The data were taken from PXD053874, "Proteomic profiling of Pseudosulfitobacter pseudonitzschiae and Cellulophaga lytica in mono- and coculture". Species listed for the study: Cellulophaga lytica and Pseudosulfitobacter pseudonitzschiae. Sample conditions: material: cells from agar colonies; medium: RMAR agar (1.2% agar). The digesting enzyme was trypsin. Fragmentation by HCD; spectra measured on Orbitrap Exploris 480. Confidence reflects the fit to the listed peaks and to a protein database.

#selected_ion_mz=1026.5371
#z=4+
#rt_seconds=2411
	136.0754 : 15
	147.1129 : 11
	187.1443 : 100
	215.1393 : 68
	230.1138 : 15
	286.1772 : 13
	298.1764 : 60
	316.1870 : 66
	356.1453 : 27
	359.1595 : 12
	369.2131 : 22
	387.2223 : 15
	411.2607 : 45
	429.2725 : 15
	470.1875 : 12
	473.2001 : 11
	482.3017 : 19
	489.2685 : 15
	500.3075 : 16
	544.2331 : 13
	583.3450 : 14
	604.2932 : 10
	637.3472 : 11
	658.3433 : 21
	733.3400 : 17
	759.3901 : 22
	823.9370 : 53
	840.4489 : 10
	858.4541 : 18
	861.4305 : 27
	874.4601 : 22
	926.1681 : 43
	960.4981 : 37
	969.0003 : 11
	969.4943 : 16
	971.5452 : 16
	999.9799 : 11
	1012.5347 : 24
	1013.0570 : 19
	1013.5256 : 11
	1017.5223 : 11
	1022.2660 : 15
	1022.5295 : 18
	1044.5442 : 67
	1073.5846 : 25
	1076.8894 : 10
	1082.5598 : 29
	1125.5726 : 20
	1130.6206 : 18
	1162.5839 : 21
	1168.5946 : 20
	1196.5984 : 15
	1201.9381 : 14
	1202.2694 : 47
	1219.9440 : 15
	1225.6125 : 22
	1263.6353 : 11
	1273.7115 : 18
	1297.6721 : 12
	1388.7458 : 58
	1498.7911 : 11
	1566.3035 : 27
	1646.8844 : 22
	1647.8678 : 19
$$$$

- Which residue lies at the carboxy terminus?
  Residue: lysine (K).

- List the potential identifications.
  * TITIATQENPEEPSLNNKVYLTPFESLIVKEDNVEK (99%)

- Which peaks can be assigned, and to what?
  187.14 a2, 215.14 b2, 1044.54 y27(3+), 316.19 b3, 298.18 b3-18, 1388.75 y24(2+), 823.94 y14(2+), 1202.27 y31(3+) M+1, 411.26 b4-18, 926.17 y24(3+), 960.50 y8, 1082.56 y28(3+), 1566.30 y27(2+), 861.43 y7, 356.15 int(PEE), 1073.58 y9, 1012.53 y17(2+), 1225.61 y32(3+), 874.46 y15(2+), 1646.88 y14, 1125.57 y29(3+), 482.30 b5-18, 1273.71 y11, 858.45 b8, 733.34 y6, 500.31 b5, 387.22 int(TIAT), 230.11 int(TQ), 136.08 imm(Y), 489.27 y4, 1022.27 parent-17(4+), 429.27 b4, 583.35 b6-18, 1201.94 y31(3+), 286.18 int(TIA), 359.16 int(TQE), 470.19 int(ENPE), 147.11 y1, 637.35 y11(2+), 473.20 int(TQEN), 604.29 y5, 840.45 b8-18

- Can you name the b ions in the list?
  b2, b3, b4, b5 and b8.

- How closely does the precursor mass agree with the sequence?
  The expected m/z is 1026.5322, making the error +4.8 ppm.

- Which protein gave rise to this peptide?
  OmpA/MotB domain protein (Celly_3258, F0RF59, Cellulophaga lytica), residues 486 to 521.

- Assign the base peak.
  At m/z 187.1443: a2, corresponding to the first 2 residues (TI), charge 1+, minus CO.